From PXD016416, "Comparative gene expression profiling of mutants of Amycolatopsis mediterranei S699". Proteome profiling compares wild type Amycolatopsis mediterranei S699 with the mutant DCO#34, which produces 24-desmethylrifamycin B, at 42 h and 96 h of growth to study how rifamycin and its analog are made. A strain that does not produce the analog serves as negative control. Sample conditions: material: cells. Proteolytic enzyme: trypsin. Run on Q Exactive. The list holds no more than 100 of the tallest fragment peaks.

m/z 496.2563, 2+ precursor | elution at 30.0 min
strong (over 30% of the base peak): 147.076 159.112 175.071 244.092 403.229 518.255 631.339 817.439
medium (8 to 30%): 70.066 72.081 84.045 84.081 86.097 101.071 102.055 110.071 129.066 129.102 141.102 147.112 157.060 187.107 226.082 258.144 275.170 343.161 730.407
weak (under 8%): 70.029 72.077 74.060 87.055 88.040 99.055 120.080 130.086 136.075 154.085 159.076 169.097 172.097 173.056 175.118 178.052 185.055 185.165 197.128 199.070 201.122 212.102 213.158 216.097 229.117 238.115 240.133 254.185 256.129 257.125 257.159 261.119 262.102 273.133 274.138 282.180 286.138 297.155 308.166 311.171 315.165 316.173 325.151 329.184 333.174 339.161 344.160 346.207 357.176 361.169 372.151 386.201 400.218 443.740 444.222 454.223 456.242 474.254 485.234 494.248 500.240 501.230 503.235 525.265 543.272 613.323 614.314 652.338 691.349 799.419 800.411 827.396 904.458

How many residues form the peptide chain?
Peptide length = 10 residues.

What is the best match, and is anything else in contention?
SSSVLDGAQK
How sure: confident

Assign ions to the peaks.
72.081 -> V immonium, 84.045 -> Q-NH3 immonium, 84.081 -> K-NH3 immonium, 86.097 -> L/I immonium, 88.040 -> D immonium, 101.071 -> Q immonium, 129.066 -> int(GA), 129.102 -> y1-H2O, 130.086 -> y1-NH3, 147.076 -> a2, 147.112 -> y1, 157.060 -> b2-H2O, 159.112 -> int(SV-CO), 169.097 -> int(SV-H2O), 173.056 -> int(DG), 175.071 -> b2, 185.165 -> int(VL-CO), 187.107 -> int(SV), 201.122 -> int(LD-CO), 213.158 -> int(VL), 229.117 -> int(LD), 244.092 -> b3-H2O, 256.129 -> int(SSV-H2O), 257.125 -> int(GAQ), 257.159 -> y2-H2O, 258.144 -> y2-NH3, 262.102 -> b3, 274.138 -> int(SSV), 275.170 -> y2, 286.138 -> int(LDG), 316.173 -> y6++, 329.184 -> y3-NH3, 333.174 -> a4, 343.161 -> b4-H2O, 346.207 -> y3, 357.176 -> int(LDGA), 361.169 -> b4, 372.151 -> int(DGAQ), 386.201 -> y4-NH3, 400.218 -> y8-H2O++, 403.229 -> y4, 444.222 -> y9-NH3++, 456.242 -> b5-H2O, 474.254 -> b5, 500.240 -> y5-H2O, 501.230 -> y5-NH3, 518.255 -> y5, 613.323 -> y6-H2O, 614.314 -> y6-NH3, 631.339 -> y6, 730.407 -> y7, 800.411 -> y8-NH3, 817.439 -> y8

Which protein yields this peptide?
Phenylacetic acid degradation oxidoreductase (RAM_07965, A0A9R0NSX7), residues 279 to 288.

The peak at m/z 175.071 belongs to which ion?
Identity of m/z 175.071: b2 - the first 2 residues (SS), charge 1+.

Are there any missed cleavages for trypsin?
Count: 0.